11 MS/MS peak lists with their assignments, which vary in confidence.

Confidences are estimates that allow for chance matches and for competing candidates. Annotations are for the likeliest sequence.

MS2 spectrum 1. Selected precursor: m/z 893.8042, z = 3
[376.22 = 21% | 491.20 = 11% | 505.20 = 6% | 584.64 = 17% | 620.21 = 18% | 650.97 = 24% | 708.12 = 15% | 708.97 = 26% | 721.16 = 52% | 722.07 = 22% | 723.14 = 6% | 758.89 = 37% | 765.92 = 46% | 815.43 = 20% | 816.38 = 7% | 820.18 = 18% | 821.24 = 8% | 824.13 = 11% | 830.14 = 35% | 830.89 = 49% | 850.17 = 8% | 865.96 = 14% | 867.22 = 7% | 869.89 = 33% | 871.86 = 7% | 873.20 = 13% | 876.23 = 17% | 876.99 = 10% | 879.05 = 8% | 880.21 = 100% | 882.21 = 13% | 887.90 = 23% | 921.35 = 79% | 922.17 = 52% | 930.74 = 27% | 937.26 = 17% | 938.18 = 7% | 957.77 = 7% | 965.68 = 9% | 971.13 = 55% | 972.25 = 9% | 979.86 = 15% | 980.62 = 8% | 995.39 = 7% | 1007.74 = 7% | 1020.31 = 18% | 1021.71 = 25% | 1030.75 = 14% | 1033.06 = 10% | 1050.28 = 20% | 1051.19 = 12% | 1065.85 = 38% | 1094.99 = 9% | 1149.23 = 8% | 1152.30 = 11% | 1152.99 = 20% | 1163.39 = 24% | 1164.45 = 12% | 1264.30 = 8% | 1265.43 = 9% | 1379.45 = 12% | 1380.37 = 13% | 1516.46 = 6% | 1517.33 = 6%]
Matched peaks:
mz,ion
880.21,b13^2+
921.35,y6
922.17,y6 isotope
721.16,y4
830.89,b12^2+
765.92,b11^2+
758.89,y11^2+
930.74,b14^2+
1163.39,b8
650.97,b9^2+
887.90,p-18^3+
722.07,y4 isotope
376.22,y1
1050.28,b7
1152.99,b18^2+
815.43,y12^2+
820.18,y5
620.21,y3
1020.31,y7
937.26,b6
708.12,b10^2+
979.86,b15^2+
1030.75,b16^2+
1380.37,y10 isotope
1379.45,y10
1051.19,b7 isotope
1164.45,b8 isotope
824.13,b5
491.20,y2
1094.99,b17^2+
821.24,y5 isotope
1264.30,y9
1149.23,y8
871.86,y13^2+
1007.74,y16^2+
938.18,b6 isotope
1517.33,y11 isotope
1516.46,y11
Putative peptide: [TMT6plex]-C[Carbamidomethyl]IYSALILHDDEVTVTEDK[TMT6plex] (near certain)
Error: +1.1 ppm | Intensity explained: 68% | Neutral mass: 2678.391 Da

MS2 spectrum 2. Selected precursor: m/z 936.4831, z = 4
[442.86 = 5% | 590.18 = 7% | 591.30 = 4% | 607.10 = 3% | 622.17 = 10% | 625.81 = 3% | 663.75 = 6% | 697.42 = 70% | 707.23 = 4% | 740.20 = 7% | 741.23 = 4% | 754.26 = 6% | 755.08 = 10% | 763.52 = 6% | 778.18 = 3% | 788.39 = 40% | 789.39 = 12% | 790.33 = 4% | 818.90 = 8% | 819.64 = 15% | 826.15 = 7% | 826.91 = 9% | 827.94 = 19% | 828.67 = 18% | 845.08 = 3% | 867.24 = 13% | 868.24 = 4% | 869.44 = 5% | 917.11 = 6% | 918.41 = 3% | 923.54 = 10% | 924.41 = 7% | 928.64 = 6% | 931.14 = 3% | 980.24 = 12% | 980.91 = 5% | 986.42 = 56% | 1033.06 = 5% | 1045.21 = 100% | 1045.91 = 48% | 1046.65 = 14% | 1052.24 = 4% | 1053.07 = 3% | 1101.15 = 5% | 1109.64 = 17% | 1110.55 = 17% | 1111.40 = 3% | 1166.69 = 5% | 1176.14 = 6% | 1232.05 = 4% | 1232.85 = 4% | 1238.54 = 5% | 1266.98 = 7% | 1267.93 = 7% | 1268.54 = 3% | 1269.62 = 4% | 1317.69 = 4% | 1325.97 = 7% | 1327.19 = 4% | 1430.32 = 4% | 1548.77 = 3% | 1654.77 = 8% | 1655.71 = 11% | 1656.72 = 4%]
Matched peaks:
mz,ion
1045.21,y19^2+
697.42,y19^3+
788.39,b6
827.94,b15^2+
1109.64,y20^2+
1046.65,b19^2+
789.39,b6 isotope
622.17,y17^3+
923.54,y17-18^2+
826.91,y15^2+
1654.77,b15
590.18,b4
442.86,y7^2+
1268.54,b11
Putative peptide: [TMT6plex]-TASTPTPPQTGGSLEPQPN[Deamidated]GESPQVAVIIRPDDR (very likely)
Error: +0.5 ppm | Intensity explained: 45% | Neutral mass: 3741.903 Da

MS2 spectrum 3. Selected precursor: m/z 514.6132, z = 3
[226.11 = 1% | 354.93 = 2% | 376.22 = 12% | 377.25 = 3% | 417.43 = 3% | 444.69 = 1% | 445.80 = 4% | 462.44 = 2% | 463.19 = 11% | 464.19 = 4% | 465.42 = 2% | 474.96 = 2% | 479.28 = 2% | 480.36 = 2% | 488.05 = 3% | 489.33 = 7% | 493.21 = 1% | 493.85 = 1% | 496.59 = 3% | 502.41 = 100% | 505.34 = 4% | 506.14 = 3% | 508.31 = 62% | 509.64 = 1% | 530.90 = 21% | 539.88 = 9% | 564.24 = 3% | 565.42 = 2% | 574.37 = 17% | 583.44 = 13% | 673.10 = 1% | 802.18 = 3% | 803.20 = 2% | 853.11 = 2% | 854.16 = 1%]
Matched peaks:
mz,ion
508.31,p-18^3+
530.90,b10-18^2+
574.37,b11-18^2+
583.44,b11^2+
376.22,y1
463.19,y2
539.88,b10^2+
445.80,b8^2+
464.19,y2 isotope
564.24,y3
377.25,y1 isotope
Putative peptide: [TMT6plex]-STADSAAGSTSK[TMT6plex] at M+1 (very likely)
Intensity explained: 51% | Neutral mass: 1540.818 Da (M+1 peak)

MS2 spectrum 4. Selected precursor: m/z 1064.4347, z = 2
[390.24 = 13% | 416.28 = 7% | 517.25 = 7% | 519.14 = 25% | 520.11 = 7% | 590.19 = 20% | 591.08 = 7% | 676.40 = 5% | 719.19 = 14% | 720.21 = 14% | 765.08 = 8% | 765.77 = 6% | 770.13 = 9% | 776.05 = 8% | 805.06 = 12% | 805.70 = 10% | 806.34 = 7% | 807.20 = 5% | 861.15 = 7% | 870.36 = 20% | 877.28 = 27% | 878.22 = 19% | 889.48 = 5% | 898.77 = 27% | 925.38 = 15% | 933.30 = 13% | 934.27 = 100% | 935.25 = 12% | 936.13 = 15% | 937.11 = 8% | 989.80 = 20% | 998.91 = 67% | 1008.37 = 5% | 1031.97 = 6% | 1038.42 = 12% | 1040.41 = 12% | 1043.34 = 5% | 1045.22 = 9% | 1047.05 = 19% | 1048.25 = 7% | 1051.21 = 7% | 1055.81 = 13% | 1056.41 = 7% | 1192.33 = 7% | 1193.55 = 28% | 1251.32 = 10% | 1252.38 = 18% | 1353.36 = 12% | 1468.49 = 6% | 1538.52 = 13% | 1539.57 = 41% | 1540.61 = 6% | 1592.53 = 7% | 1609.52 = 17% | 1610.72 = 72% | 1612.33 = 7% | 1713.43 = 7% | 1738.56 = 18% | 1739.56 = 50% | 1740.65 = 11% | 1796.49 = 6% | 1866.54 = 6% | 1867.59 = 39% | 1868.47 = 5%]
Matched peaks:
mz,ion
934.27,b7
877.28,b6
519.14,y5
590.19,y6
878.22,b6 isotope
1738.56,b14
1609.52,b13
936.13,y9
719.19,b4
1538.52,b12
935.25,b7 isotope
1251.32,y12
1045.22,b8-18
937.11,y9 isotope
776.05,y8
1192.33,b9
517.25,b2
591.08,y6 isotope
520.11,y5 isotope
416.28,b1
1592.53,b13-17
806.34,b5
1866.54,b16
Putative peptide: [TMT6plex]-WTSDSAGEEC[Carbamidomethyl]DAAEGAEN (near certain)
Error: +0.5 ppm | Intensity explained: 36% | Neutral mass: 2126.855 Da

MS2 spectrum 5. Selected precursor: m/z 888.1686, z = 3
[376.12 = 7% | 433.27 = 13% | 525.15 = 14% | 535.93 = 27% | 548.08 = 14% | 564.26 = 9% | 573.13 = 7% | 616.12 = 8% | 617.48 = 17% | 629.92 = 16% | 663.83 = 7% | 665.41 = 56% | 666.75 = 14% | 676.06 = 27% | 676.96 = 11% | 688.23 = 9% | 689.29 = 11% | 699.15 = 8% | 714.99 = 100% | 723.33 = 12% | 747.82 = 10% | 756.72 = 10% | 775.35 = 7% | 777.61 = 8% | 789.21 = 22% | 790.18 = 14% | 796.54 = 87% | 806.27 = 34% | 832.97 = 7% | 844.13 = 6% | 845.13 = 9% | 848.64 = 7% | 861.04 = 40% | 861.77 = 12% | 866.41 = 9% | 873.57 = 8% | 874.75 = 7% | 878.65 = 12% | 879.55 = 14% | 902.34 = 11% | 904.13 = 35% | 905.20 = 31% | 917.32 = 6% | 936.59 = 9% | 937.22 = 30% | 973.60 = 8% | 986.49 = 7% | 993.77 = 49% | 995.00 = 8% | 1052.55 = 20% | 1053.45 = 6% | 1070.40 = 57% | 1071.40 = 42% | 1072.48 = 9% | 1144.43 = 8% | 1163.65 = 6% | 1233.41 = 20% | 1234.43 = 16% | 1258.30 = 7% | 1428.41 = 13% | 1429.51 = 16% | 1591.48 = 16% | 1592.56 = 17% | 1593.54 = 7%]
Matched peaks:
mz,ion
714.99,b12^2+
796.54,b13^2+
1070.40,y8
665.41,b11^2+
993.77,b17^2+
1071.40,y8 isotope
904.13,b6
937.22,b16^2+
676.06,y4
789.21,y5
1233.41,y9
1592.56,b13 isotope
1234.43,y9 isotope
629.92,b10^2+
1591.48,b13
548.08,y3
790.18,y5 isotope
666.75,y10^2+
879.55,y15^2+
1428.41,b12
676.96,y4 isotope
902.34,y6
845.13,b14^2+
573.13,b9^2+
376.12,y1
986.49,y17^2+
1258.30,b10
Putative peptide: [TMT6plex]-ESPFTLPSGLAVYPAILQDGK[TMT6plex] at M+1 (near certain)
Intensity explained: 62% | Neutral mass: 2661.484 Da (M+1 peak)

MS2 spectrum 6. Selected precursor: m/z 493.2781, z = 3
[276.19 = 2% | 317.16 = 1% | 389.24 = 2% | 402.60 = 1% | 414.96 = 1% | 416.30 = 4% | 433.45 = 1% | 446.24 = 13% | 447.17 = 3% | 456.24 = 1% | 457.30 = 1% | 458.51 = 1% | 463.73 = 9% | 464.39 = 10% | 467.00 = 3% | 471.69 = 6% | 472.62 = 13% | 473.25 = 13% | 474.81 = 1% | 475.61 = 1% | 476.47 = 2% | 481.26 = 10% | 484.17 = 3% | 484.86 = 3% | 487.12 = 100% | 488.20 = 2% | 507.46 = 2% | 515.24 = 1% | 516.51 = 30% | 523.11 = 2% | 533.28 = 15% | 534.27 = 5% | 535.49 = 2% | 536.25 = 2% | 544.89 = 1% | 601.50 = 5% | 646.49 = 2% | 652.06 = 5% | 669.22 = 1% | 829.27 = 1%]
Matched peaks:
mz,ion
487.12,p-18^3+
516.51,b8^2+
533.28,y5
473.25,b2
472.62,b7^2+
446.24,y4
463.73,b7-18^2+
601.50,b10^2+
652.06,b11^2+
534.27,y5 isotope
416.30,b6^2+
447.17,y4 isotope
389.24,y3
276.19,y2
646.49,y6
Putative peptide: [TMT6plex]-NELSGTLSGLTR at M+1 (near certain)
Intensity explained: 78% | Neutral mass: 1476.812 Da (M+1 peak)

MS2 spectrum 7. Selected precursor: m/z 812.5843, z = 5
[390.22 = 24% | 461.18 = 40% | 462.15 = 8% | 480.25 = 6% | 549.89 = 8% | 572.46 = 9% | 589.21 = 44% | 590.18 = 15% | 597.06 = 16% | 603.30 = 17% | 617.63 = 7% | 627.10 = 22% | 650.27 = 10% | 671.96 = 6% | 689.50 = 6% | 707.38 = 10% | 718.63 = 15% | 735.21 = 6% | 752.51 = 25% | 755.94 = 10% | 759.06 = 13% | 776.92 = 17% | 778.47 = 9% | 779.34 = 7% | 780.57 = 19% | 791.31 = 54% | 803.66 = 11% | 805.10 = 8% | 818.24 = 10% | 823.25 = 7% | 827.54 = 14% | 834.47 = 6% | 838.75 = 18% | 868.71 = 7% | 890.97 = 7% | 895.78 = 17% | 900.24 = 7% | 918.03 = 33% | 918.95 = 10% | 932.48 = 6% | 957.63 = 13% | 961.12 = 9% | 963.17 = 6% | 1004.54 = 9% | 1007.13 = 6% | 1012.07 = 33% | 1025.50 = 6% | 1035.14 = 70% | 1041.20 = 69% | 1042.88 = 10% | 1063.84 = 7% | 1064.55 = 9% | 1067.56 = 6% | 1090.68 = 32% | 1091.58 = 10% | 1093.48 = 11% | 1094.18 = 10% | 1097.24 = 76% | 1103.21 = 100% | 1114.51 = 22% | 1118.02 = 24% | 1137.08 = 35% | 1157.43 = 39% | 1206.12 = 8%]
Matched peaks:
mz,ion
1103.21,b27^3+
1041.20,b26^3+
589.21,y6
461.18,y5
1157.43,b28^3+
1137.08,y30^3+
1012.07,b25^3+
1090.68,y19^2+
752.51,y7
390.22,y4
590.18,y6 isotope
957.63,b24^3+
755.94,b12^2+
707.38,b5
650.27,b4
462.15,y5 isotope
1206.12,y21^2+
1067.56,b18^2+
480.25,b2
963.17,y16^2+
1025.50,y9
Putative peptide: [TMT6plex]-LHGLGPEDEGIYHC[Carbamidomethyl]APSAWVQHADYSWYQAGSAR at M+1 (near certain)
Intensity explained: 45% | Neutral mass: 4057.885 Da (M+1 peak)

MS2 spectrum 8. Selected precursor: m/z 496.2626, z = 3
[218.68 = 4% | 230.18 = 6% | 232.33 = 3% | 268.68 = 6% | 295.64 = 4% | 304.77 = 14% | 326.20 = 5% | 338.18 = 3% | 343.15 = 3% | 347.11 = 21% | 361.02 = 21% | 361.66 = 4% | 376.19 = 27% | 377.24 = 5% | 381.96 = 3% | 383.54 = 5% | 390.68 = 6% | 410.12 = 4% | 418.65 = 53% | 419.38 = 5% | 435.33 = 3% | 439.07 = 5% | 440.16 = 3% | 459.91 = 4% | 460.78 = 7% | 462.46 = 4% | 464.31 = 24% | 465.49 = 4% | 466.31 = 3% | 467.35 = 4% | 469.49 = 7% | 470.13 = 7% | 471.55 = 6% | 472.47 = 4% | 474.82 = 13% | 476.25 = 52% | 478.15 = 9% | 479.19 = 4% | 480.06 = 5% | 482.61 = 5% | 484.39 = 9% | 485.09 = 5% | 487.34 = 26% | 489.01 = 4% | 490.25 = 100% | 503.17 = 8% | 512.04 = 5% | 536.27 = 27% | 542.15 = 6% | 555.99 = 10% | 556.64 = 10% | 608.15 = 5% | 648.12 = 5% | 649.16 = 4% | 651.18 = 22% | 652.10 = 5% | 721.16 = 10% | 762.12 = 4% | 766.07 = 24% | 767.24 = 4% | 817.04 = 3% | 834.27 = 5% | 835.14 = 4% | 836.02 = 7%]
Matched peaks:
mz,ion
490.25,p-18^3+
418.65,b6^2+
476.25,b7^2+
536.27,y2
376.19,y1
766.07,y4
464.31,b2
651.18,y3
361.02,b5^2+
304.77,b4^2+
556.64,b8^2+
721.16,b5
652.10,y3 isotope
377.24,y1 isotope
608.15,b4
767.24,y4 isotope
465.49,b2 isotope
Putative peptide: [TMT6plex]-PHSGIDDC[Carbamidomethyl]K[TMT6plex] (near certain)
Error: +0.5 ppm | Intensity explained: 59% | Neutral mass: 1485.766 Da

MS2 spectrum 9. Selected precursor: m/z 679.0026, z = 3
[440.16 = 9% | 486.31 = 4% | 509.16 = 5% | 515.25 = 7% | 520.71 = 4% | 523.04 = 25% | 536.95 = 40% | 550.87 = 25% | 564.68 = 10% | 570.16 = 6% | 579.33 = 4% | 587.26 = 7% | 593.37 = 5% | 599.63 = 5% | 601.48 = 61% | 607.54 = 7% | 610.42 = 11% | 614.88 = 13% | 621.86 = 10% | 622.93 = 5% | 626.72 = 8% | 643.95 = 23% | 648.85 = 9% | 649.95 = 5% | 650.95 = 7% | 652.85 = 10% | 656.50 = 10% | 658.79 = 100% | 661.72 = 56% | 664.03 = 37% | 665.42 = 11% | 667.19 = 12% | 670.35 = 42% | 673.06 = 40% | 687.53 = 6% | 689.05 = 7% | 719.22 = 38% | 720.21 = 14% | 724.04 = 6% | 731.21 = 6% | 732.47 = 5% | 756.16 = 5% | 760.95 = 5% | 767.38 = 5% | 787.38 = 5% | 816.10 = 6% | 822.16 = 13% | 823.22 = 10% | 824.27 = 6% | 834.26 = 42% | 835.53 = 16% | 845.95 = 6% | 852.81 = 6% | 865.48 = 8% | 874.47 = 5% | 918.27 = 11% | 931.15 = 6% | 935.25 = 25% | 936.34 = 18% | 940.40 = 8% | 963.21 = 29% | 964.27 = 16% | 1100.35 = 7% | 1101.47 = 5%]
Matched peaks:
mz,ion
658.79,b9^2+
601.48,b8^2+
834.26,y7
536.95,b7^2+
673.06,p-18^3+
719.22,y6
963.21,y8
935.25,b6
550.87,y9^2+
936.34,b6 isotope
964.27,y8 isotope
720.21,y6 isotope
822.16,b5
515.25,b3
1100.35,y9
845.95,y14^2+
1101.47,y9 isotope
767.38,b11^2+
Putative peptide: [TMT6plex]-DGLFC[Carbamidomethyl]LHEN[Deamidated]GC[Carbamidomethyl]ITLR (near certain)
Error: -0.3 ppm | Intensity explained: 50% | Neutral mass: 2033.986 Da

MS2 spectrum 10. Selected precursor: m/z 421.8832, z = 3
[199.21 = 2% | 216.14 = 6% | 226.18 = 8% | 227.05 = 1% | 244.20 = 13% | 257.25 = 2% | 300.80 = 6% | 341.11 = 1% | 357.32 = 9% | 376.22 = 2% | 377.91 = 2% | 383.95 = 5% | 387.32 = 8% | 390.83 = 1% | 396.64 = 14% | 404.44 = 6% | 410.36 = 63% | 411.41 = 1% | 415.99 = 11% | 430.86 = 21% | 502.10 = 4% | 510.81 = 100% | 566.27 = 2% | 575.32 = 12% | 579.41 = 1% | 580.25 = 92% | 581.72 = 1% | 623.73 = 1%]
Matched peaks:
mz,ion
510.81,y6^2+
430.86,y5^2+
244.20,b2
575.32,y7^2+
415.99,p-18^3+
357.32,y4^2+
226.18,b2-18
387.32,b3-17
300.80,y3^2+
404.44,b3
216.14,a2
Putative peptide: NEC[Carbamidomethyl]FLSHK[TMT6plex] (near certain)
Error: -0.2 ppm | Intensity explained: 50% | Neutral mass: 1262.628 Da

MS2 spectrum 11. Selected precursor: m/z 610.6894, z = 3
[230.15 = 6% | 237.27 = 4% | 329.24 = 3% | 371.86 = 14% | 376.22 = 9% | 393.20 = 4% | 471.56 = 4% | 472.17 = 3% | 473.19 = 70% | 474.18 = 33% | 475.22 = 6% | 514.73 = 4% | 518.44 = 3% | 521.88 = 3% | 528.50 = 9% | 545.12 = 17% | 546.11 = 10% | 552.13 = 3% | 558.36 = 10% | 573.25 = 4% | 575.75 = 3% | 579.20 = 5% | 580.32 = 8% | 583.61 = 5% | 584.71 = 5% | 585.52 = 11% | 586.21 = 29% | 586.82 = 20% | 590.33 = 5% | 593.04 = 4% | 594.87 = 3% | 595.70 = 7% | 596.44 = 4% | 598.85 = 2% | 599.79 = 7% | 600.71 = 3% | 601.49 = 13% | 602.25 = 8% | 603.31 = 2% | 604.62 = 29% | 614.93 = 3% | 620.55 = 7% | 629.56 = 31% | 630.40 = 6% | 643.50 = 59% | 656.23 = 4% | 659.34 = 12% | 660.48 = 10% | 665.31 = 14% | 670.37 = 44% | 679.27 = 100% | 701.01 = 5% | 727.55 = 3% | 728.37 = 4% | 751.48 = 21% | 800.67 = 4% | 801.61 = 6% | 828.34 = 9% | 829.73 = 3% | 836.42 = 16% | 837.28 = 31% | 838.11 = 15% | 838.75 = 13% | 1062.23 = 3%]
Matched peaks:
mz,ion
679.27,b10^2+
473.19,y2
629.56,b9^2+
604.62,p-18^3+
586.21,b8^2+
371.86,b4^2+
659.34,y4
376.22,y1
528.50,b7^2+
727.55,b11^2+
Putative peptide: [TMT6plex]-RLQDAELDSVPK[TMT6plex] at M+1 (likely)
Neutral mass: 1829.046 Da (M+1 peak)

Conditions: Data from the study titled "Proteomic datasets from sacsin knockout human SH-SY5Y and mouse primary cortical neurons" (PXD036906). Derived from Mus musculus. Protease used: trypsin. Precursors were fragmented using CID. Fragment tolerance: 0.5 m/z.